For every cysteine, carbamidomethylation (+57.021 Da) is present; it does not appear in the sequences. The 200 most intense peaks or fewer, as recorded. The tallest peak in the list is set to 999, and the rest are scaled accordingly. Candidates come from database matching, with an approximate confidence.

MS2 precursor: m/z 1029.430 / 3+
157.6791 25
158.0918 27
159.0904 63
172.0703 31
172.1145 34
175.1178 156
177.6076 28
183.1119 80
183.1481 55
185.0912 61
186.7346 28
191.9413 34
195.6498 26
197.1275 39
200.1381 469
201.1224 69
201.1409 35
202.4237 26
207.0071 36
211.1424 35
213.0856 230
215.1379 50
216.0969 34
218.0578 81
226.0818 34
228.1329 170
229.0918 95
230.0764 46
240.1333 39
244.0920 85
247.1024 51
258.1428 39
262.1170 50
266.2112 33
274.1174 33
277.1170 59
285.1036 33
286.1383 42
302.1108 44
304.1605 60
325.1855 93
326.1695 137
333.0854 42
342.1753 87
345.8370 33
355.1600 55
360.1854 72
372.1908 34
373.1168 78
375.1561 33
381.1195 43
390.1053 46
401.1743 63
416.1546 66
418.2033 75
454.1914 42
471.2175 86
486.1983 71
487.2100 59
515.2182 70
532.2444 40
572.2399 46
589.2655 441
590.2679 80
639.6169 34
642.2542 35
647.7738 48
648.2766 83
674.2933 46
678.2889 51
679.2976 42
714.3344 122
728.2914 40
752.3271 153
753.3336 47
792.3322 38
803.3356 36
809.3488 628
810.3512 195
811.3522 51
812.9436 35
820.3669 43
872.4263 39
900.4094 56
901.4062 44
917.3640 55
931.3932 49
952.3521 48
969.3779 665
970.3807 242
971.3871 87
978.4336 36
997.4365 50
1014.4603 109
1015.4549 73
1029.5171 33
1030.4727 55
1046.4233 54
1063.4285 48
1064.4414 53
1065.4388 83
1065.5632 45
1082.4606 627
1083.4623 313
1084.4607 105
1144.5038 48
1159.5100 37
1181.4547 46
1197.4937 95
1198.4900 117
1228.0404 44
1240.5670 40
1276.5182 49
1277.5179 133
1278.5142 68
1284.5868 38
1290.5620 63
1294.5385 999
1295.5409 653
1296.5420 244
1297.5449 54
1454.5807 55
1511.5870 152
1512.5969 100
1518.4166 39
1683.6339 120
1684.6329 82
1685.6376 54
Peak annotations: 175.1178 is y1 +R | 304.1605 is y2 +E | 418.2033 is y3 +N | 532.2444 is y4 +N | 589.2655 is y5 +G | 752.3271 is y6 +Y | 809.3488 is y7 +G | 969.3779 is y8 +C | 1082.4606 is y9 +L | 1197.4937 is y10 +D | 1294.5385 is y11 +P | 647.7738 is y11^2+ | 1454.5807 is y12 +C | 1511.5870 is y13 +G | 1683.6339 is y15 +GD | 228.1329 is b2 +NI | 342.1753 is b3 +N | 471.2175 is b4 +E | 714.3344 is b6 +KD | 900.4094 is b7 +W | 1014.4603 is b8 +N | 1290.5620 is b10 +FE | 158.0918 is y1-NH3 | 401.1743 is y3-NH3 | 515.2182 is y4-NH3 | 572.2399 is y5-NH3 | 952.3521 is y8-NH3 | 1064.4414 is y9-H2O | 1065.4388 is y9-NH3 | 1276.5182 is y11-H2O | 1277.5179 is y11-NH3 | 454.1914 is b4-NH3 | 997.4365 is b8-NH3 | 1144.5038 is b9-NH3 | 200.1381 is a2 | 872.4263 is a7 | 172.0703 is int(GN) | 185.0912 is int(PD-CO) | 213.0856 is int(PD) | 216.0969 is int(NE-CO) | 218.0578 is int(GC) | 226.0818 is int(NE-H2O) | 229.0918 is int(NN) | 230.0764 is int(GDG) | 240.1333 is int(EK-H2O) | 244.0920 is int(NE) | 258.1428 is int(EK) | 262.1170 is int(NF) | 274.1174 is int(DW-CO) | 277.1170 is int(FE) | 286.1383 is int(LGD) | 302.1108 is int(DW) | 326.1695 is int(PDL) | 333.0854 is int(DGC) | 373.1168 is int(CPD) | 381.1195 is int(CGY) | 390.1053 is int(GDGC) | 416.1546 is int(DWN) | 486.1983 is int(CPDL) | 487.2100 is int(NEKD) | 159.0904 is Imm-W | 201.1409 is a2 13C | 590.2679 is y5 13C | 753.3336 is y6 13C | 810.3512 is y7 13C | 811.3522 is y7 13C2 | 901.4062 is b7 13C | 970.3807 is y8 13C | 971.3871 is y8 13C2 | 1015.4549 is b8 13C | 1083.4623 is y9 13C | 1084.4607 is y9 13C2 | 1198.4900 is y10 13C | 1278.5142 is y11-NH3 13C | 1295.5409 is y11 13C | 1296.5420 is y11 13C2 | 1297.5449 is y11 13C3 | 1512.5969 is y13 13C | 1684.6329 is y15 13C | 1685.6376 is y15 13C2
Peptide candidates:
1. NINEKDWNFELGDGCPDLCGYGNNER	0.99
Molecular formula: C129H188N38O47S2; Theoretical neutral mass: 3085.2930 Da; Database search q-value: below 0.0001; Protein's organism: Flavobacterium johnsoniae; Measured neutral mass: 3085.268 Da; Residues the ladder does not order: N1-I2, K5-D6, F9-E10, G12-D13

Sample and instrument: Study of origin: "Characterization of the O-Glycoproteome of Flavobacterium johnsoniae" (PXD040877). The sample is from Flavobacterium johnsoniae UW101. Recorded for this sample: strain: UW101; material: soluble fraction; extract: SDS-PAGE gel bands, trypsin digest. Protease used: trypsin. These spectra were measured on Orbitrap Fusion Lumos.